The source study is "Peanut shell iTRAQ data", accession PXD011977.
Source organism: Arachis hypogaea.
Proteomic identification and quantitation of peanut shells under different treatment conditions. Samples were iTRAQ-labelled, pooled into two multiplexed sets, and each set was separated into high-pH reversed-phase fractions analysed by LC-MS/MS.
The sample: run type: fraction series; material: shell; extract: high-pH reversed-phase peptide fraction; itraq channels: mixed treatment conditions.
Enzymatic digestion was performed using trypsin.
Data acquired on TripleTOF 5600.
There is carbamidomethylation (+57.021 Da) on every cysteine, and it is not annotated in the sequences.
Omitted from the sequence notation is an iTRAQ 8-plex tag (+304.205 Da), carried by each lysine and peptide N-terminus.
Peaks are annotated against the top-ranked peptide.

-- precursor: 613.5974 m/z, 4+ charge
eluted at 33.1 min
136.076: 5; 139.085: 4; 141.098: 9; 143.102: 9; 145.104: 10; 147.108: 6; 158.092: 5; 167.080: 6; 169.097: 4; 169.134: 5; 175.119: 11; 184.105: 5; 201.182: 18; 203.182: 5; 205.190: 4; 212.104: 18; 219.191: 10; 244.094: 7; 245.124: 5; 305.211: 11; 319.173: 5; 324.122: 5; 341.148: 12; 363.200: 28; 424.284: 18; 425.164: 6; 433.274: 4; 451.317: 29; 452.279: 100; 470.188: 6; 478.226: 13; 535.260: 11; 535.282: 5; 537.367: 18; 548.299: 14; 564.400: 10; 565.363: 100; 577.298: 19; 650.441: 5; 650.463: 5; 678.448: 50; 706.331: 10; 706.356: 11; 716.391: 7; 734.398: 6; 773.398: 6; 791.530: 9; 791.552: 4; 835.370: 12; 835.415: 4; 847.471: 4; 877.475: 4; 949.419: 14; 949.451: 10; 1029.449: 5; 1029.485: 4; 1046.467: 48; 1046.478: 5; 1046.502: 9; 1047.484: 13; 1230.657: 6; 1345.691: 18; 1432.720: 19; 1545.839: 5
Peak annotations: 451.317 -> y1, 564.400 -> y2, 535.260 -> b2, 1230.657 -> b8, 1345.691 -> b9, 1432.720 -> b10, 773.398 -> b11^2+, 305.211 -> whole tag
Match: DDLRLPTDDSLLTQIK, 0.90
Mods: only the fixed ones
Elemental formula: C93[13C]14H183N27[15N]2O35
Monoisotopic mass: 2450.3842 Da
Mass error: -9.6 ppm
Intensity explained: 13%
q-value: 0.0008
Protein match: Eukaryotic translation initiation factor 5A (IF5A, J7LMM2)
Taxon: Arachis hypogaea
Order not shown by the fragments: D1-D2, L3-D8, L12-Q14
Another precursor seems to contribute: FIILPNEEVDTSR (3+), giving 175.119 -> y1, 363.200 -> y3, 478.226 -> y4, 565.363 -> b2, 678.448 -> b3, 706.331 -> y6, 791.530 -> b4, 835.370 -> y7, 949.419 -> y8, 1046.467 -> y9